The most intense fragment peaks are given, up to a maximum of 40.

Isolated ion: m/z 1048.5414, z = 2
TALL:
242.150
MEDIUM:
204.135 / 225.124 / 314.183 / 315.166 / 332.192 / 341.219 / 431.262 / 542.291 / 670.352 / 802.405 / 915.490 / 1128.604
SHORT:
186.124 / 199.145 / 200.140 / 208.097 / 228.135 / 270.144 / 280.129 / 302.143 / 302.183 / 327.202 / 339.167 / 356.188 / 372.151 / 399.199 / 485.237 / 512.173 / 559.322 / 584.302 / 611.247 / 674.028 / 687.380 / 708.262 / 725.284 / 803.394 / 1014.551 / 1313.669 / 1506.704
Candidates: none found

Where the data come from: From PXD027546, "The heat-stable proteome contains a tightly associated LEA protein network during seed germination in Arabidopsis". The origin of the sample is Arabidopsis thaliana. The sample: strain: Col-0; genotype: wild type; extract: heat-stable protein fraction. Proteins were cut into peptides with trypsin. Instrument = Q Exactive HF; fragmentation = HCD.